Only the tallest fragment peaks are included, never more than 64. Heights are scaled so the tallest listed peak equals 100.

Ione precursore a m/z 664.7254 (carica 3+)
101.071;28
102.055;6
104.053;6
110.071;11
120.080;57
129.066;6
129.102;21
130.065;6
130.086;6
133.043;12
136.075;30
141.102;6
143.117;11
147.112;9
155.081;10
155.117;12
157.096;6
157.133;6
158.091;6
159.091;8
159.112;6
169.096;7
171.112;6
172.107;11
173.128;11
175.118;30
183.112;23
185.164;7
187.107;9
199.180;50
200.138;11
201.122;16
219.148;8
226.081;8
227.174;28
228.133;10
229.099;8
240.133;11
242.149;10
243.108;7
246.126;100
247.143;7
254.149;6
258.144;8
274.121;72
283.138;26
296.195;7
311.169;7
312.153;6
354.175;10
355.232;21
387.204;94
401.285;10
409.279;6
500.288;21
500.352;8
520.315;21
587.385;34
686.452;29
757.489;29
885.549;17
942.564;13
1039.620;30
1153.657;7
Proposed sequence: IIQVTGVQNPGQAVSVLIR (99%)
Modifications: none; Molecular formula: C88H154N26O26; Calculated mass: 1991.1528 Da; Source protein: T-complex protein 1 subunit delta (Bma-cct-4, A0A1I9G4C8); Measured neutral mass: 1991.154 Da
Explained peaks: [(175.118, "y1"), (401.285, "y3"), (500.352, "y4"), (587.385, "y5"), (686.452, "y6"), (757.489, "y7"), (885.549, "y8"), (942.564, "y9"), (1039.620, "y10"), (520.315, "y10^2"), (1153.657, "y11"), (227.174, "b2"), (355.232, "b3"), (158.091, "y1-17"), (199.180, "a2"), (240.133, "internal-VTG-18"), (258.144, "internal-VTG"), (283.138, "internal-PGQ"), (354.175, "internal-PGQA"), (101.071, "imm(Q)")]

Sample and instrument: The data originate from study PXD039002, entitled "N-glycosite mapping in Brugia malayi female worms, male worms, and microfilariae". Biological source: Brugia malayi. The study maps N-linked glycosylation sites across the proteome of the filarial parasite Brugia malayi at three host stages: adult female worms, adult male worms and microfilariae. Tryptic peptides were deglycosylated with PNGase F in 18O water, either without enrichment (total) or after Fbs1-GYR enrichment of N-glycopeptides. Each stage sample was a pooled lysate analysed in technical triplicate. The protease here was trypsin. How were the spectra acquired? On Q Exactive, using HCD.